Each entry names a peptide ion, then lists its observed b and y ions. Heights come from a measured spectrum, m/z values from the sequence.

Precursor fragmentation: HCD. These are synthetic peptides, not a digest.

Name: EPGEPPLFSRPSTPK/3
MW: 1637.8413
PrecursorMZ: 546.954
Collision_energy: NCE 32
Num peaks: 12
244.166 5 y_2
284.124 2 b_3
460.253 2 y_8 2+
516.795 2 y_9 2+
529.298 1 y_5
565.322 24 y_10 2+
613.848 100 y_11 2+
706.880 4 y_13 2+
772.431 2 y_7
919.500 3 y_8
1032.584 2 y_9
1129.636 3 y_10

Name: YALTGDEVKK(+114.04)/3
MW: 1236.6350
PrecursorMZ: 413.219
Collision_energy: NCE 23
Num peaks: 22
131.081 2 y_1 2+
235.108 100 b_2
244.663 2 y_3 2+
261.156 13 y_1
348.192 10 b_3
366.698 10 y_5 2+
389.251 12 y_2
395.209 8 y_6 2+
445.733 60 y_7 2+
449.239 5 b_4
488.319 13 y_3
489.251 5 b_9 2+
502.275 56 y_8 2+
506.261 2 b_5
537.793 12 y_9 2+
617.362 11 y_4
621.288 4 b_6
732.389 26 y_5
750.330 3 b_7
789.410 58 y_6
849.399 1 b_8
890.458 35 y_7

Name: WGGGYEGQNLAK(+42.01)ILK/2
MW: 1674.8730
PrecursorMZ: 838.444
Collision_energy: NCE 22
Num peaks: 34
147.113 21 y_1
244.108 5 b_2
260.197 39 y_2
301.130 7 b_3
358.151 11 b_4
373.281 36 y_3
521.214 32 b_5
543.386 30 y_4
614.424 32 y_5
650.257 39 b_6
652.307 12 b_12 2+
659.872 4 y_11 2+
688.383 7 y_12 2+
707.278 4 b_7
708.849 8 b_13 2+
716.893 42 y_13 2+
727.508 14 y_6
745.404 28 y_14 2+
765.391 3 b_14 2+
835.337 13 b_8
841.551 38 y_7
949.380 5 b_9
969.609 14 y_8
1026.631 100 y_9
1062.464 10 b_10
1133.501 12 b_11
1155.673 57 y_10
1303.607 16 b_12
1318.737 15 y_11
1375.758 9 y_12
1416.691 20 b_13
1432.779 7 y_13
1489.801 9 y_14
1529.775 13 b_14

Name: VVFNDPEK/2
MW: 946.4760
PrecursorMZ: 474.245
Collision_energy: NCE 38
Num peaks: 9
147.113 12 y_1
199.144 14 b_2
276.155 12 y_2
373.208 100 y_3
460.255 1 b_4
488.235 12 y_4
602.278 13 y_5
749.346 36 y_6
848.415 7 y_7